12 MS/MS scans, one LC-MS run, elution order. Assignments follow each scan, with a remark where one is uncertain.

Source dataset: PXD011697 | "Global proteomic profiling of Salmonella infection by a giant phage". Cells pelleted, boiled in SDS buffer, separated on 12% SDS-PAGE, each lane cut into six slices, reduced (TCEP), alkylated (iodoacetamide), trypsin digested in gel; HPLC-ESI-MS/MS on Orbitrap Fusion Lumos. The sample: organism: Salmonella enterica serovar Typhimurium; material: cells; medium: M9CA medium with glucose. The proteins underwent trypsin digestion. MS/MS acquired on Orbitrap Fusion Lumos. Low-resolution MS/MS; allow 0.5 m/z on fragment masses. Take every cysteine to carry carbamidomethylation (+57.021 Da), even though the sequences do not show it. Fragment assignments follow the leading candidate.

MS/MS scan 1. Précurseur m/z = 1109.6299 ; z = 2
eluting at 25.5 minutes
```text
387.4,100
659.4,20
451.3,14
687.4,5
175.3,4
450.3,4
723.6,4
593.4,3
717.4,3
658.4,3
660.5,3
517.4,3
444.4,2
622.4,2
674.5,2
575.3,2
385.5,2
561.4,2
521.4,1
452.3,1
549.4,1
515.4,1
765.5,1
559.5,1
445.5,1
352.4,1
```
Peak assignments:
mz,ion
175.3,y1
723.6,b7-H2O
387.4,y3 or b4
Best hit: ESIGQLISVLHRRHSDIVR at M+3 [0.45]

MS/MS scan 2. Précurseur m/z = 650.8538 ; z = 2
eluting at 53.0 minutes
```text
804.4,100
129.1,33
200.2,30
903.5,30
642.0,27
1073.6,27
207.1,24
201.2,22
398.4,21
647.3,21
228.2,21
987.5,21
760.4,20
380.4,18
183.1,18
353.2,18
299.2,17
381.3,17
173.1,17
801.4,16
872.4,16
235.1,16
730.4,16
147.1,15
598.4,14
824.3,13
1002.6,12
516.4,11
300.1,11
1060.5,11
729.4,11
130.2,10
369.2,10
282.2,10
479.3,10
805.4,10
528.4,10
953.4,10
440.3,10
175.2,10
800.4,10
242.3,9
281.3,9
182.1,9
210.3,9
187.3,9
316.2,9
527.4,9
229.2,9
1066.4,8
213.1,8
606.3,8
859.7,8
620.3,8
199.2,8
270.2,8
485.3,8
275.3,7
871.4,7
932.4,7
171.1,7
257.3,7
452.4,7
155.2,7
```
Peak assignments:
mz,ion
175.2,y1
620.3,y5
804.4,y7
903.5,y8
452.4,y8^2
1002.6,y9
1073.6,y10
228.2,b2
299.2,b3
398.4,b4
281.3,b3-H2O
282.2,b3-NH3
479.3,b5-H2O
760.4,b8-H2O
200.2,a2
642.0,precursor-H2O^2
805.4,y7+i
Best hit: QVAVVPSPTW[+3.9949]GR [0.85]
PTMs: oxidation to kynurenine on W10; Intensity explained: 39%

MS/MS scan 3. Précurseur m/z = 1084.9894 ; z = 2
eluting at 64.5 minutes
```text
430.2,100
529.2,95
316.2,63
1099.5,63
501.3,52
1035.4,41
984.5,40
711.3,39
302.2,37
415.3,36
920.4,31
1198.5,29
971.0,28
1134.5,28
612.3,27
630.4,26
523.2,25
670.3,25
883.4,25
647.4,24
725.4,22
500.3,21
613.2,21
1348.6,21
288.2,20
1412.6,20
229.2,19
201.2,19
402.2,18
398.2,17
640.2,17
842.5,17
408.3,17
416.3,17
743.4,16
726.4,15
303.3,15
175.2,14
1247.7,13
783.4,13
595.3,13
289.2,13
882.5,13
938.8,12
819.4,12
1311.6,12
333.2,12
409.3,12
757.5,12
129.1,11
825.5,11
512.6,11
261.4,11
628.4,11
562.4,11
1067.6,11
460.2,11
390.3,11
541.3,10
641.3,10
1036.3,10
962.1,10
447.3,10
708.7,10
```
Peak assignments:
mz,ion
175.2,y1
390.3,y4
711.3,y7
883.4,y9
984.5,y10
1099.5,y11
1198.5,y12
1311.6,y13
1412.6,y14
971.0,y18^2
1035.4,y19^2
229.2,b2
757.5,b6
640.2,b5-H2O
201.2,a2
630.4,a5
Best hit: VEPW[+31.9898]NVTLVDTGDSSM[+15.9949]TGGR [0.85]
PTMs: dioxidation on W4 and oxidation on M16; Intensity explained: 28%

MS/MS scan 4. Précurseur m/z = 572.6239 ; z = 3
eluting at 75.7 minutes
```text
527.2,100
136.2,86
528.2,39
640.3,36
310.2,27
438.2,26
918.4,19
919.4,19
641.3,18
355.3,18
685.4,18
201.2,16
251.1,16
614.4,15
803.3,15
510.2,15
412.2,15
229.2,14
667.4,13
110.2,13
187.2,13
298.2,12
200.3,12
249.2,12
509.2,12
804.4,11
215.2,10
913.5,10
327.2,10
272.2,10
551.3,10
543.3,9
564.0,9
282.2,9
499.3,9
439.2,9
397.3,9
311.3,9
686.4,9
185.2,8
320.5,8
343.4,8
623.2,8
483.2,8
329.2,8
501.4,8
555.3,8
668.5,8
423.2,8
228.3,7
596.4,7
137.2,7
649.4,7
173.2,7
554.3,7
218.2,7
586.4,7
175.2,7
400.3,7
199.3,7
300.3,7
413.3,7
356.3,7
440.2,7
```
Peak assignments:
mz,ion
218.2,y2
355.3,y3
412.2,y4
527.2,y5
640.3,y6
803.3,y7
918.4,y8
215.2,b2
543.3,b5
614.4,b6
685.4,b7
913.5,b9
509.2,y5-H2O
510.2,y5-NH3
298.2,b3-H2O
596.4,b6-H2O
667.4,b7-H2O
187.2,a2
110.2,imm H
136.2,imm Y
528.2,y5+i
641.3,y6+i
686.4,b7+i
Best hit: ITTVQAAIDYIN[+0.9840]GHQA [0.98]
PTMs: deamidation on N12; Intensity explained: 56%

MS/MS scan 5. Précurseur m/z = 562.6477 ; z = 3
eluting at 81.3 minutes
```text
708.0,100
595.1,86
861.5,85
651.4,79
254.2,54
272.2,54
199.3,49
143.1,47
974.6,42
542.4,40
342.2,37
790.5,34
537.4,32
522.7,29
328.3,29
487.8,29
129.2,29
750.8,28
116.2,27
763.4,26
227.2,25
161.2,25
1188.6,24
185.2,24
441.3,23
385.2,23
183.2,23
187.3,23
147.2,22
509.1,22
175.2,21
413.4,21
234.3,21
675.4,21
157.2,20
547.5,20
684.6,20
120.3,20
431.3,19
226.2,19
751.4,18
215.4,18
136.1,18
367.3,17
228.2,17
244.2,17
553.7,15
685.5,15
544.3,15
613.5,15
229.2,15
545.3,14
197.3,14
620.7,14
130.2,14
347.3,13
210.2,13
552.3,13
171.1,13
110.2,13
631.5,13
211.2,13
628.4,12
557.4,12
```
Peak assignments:
mz,ion
147.2,y1
234.3,y2
347.3,y3
547.5,y5
675.4,y6
790.5,y7
861.5,y8
431.3,y8^2
974.6,y9
487.8,y9^2
537.4,y10^2
1188.6,y11
595.1,y11^2
651.4,y12^2
708.0,y13^2
272.2,b2
385.2,b3
613.5,b5
413.4,b7^2
129.2,y1-H2O
254.2,b2-H2O
367.3,b3-H2O
116.2,a1
244.2,a2
Best hit: [+42.0106]-TQLIDVIADKAELSK [0.85]
PTMs: acetylation on the N-terminus; Intensity explained: 51%

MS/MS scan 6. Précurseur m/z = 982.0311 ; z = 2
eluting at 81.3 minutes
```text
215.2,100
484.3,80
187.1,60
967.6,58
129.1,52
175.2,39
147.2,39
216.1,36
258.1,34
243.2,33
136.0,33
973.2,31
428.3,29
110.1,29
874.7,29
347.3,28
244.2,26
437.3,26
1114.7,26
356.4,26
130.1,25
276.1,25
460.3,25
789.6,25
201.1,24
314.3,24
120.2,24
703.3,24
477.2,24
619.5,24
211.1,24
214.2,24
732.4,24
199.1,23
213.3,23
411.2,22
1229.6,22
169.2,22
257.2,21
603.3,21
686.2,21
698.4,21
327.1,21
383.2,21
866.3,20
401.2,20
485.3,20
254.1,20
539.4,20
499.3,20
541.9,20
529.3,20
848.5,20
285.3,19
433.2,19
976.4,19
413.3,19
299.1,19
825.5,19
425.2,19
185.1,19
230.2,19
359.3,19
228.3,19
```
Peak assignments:
mz,ion
147.2,y1
276.1,y2
347.3,y3
460.3,y4
703.3,y6
732.4,y12^2
874.7,y15^2
215.2,b2
314.3,b3
428.3,b4
499.3,b5
129.1,y1-H2O
411.2,b4-NH3
1114.7,b10-NH3
187.1,a2
136.0,imm Y
Best hit: TLVNAYQDILKNELAEK at M+1 [0.99]
PTMs: none; Intensity explained: 32%

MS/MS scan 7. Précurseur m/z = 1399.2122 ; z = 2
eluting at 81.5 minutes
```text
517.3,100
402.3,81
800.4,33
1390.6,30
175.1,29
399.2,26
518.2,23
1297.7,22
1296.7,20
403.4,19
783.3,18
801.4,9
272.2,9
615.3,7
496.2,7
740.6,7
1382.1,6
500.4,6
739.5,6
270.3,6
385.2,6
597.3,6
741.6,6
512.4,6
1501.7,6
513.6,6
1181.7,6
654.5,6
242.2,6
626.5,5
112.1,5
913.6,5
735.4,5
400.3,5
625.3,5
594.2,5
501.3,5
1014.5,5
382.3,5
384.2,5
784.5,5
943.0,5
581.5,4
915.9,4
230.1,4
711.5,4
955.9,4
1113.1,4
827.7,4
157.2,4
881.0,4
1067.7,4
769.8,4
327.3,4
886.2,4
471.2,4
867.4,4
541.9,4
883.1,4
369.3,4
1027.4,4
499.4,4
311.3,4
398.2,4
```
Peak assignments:
mz,ion
175.1,y1
402.3,y3
517.3,y4
800.4,y7
913.6,y8
1014.5,y9
270.3,b2
399.2,b3
626.5,b5
739.5,b6
867.4,b7
1067.7,b9
1181.7,b10
1296.7,b11
157.2,y1-H2O
272.2,y2-NH3
384.2,y3-H2O
385.2,y3-NH3
499.4,y4-H2O
615.3,y5-NH3
783.3,y7-NH3
382.3,b3-NH3
496.2,b4-NH3
242.2,a2
711.5,a6
1390.6,precursor-NH3^2
400.3,b3+i
403.4,y3+i
518.2,y4+i
784.5,y7-NH3+i
801.4,y7+i
Best hit: RLENLLQSINDEQTQTLPADDLNR at M+1 [0.95]
PTMs: none; Intensity explained: 74%

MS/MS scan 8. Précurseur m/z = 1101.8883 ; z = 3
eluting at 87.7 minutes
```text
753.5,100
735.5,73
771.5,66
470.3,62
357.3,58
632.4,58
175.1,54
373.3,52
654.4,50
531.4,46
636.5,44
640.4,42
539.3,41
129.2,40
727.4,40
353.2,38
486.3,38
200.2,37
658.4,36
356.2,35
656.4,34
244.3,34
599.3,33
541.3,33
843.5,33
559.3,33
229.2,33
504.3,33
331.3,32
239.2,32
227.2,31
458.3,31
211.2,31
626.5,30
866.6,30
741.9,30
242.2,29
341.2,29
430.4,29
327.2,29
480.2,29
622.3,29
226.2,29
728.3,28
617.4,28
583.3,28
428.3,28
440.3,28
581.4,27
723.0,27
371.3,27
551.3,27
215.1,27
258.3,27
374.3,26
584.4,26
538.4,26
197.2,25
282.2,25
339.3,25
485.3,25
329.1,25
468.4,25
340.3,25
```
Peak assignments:
mz,ion
373.3,y3
504.3,y4
632.4,y5
843.5,y7
371.3,b3
485.3,b4
599.3,b5
129.2,y1-H2O
258.3,y2-H2O
468.4,b4-NH3
581.4,b5-H2O
215.1,a2
Best hit: ELQNNILGLM[+15.9949]PQAILSAEHGSLNPNQMPEK at M+1 [0.60]

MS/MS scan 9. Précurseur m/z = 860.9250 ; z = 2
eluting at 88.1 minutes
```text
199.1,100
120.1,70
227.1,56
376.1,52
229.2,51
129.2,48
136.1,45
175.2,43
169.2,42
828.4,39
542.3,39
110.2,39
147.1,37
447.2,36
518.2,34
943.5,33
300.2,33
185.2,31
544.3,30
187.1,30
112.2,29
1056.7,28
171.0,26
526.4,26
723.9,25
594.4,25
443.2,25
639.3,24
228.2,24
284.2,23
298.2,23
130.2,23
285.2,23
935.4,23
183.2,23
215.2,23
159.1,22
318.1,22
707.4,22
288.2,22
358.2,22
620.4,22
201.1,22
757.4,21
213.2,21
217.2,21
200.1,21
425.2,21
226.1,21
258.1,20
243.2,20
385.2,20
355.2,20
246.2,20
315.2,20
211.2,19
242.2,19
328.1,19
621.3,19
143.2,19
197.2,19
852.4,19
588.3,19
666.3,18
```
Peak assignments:
mz,ion
147.1,y1
594.4,y6
707.4,y7
935.4,y9
227.1,b2
328.1,b3
443.2,b4
544.3,b5
129.2,y1-H2O
258.1,y2-H2O
315.2,y3-H2O
425.2,b4-H2O
526.4,b5-H2O
639.3,b6-H2O
199.1,a2
300.2,a3
Best hit: [+26.0157]-SLTDTLEEVLSSSGEK [0.85]
PTMs: an acetaldehyde adduct on the N-terminus; Intensity explained: 29%

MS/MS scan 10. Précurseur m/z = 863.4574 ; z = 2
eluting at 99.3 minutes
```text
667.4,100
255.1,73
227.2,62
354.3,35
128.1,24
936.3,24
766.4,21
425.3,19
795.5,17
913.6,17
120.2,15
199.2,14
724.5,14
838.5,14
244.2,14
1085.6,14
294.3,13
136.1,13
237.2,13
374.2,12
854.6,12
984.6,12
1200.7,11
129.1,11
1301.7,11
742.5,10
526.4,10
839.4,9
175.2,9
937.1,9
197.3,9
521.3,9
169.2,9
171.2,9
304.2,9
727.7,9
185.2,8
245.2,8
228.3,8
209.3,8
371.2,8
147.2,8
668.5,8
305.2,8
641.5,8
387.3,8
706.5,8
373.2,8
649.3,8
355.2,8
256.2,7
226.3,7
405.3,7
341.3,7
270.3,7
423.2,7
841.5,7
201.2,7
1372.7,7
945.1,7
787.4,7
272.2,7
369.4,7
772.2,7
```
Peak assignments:
mz,ion
147.2,y1
294.3,y2
423.2,y3
667.4,y5
766.4,y6
913.6,y7
984.6,y8
1085.6,y9
1200.7,y10
1301.7,y11
1372.7,y12
255.1,b2
354.3,b3
425.3,b4
526.4,b5
641.5,b6
742.5,b7
405.3,y3-H2O
649.3,y5-H2O
237.2,b2-H2O
724.5,b7-H2O
795.5,b8-H2O
128.1,a1
227.2,a2
854.6,precursor-H2O^2
120.2,imm F
355.2,b3+i
668.5,y5+i
Best hit: [+42.0106]-LVVATDTAFVPFEFK [0.85]
PTMs: acetylation on the N-terminus; Intensity explained: 63%

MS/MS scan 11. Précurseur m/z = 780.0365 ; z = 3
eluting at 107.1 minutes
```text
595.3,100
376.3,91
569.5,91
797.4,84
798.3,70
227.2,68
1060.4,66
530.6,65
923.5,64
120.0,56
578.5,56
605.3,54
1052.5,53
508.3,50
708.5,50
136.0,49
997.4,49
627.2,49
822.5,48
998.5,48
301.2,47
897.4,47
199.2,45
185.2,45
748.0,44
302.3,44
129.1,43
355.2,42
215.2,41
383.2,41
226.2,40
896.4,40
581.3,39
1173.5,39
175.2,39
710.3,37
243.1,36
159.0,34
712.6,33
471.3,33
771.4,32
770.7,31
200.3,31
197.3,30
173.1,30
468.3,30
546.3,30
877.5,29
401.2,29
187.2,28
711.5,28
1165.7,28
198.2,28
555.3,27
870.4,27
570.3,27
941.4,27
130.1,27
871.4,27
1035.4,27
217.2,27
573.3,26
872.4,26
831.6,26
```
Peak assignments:
mz,ion
175.2,y1
508.3,y4
595.3,y5
822.5,y7
923.5,y8
1052.5,y9
1165.7,y10
401.2,b3
1060.4,b8
1173.5,b9
1035.4,y9-NH3
383.2,b3-H2O
627.2,b5-H2O
708.5,y6 or b11^2
120.0,imm F
159.0,imm W
Best hit: [+26.0157]-MKDDEWNDIIETNLSSVFR [0.75]

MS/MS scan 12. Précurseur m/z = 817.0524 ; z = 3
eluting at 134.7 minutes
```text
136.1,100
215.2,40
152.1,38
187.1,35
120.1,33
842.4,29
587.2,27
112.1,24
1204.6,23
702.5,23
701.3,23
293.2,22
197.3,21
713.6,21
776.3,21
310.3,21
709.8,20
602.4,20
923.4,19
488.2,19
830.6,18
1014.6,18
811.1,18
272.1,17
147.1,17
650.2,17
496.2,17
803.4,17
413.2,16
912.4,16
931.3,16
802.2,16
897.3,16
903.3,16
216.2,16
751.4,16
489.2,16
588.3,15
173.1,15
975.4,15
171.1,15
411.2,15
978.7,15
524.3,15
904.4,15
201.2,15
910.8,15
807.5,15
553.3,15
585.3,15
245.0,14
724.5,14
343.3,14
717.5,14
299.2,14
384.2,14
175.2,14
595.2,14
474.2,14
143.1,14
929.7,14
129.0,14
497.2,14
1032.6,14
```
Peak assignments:
mz,ion
175.2,y1
701.3,y6
215.2,b3^2
931.3,b17^2
411.2,b3-H2O
112.1,a1
272.1,a2
717.5,y20^3 or b6
811.1,precursor-H2O^3
Best hit: [+26.0157]-LCEGACTVRDESGSVTIGNIER [0.25]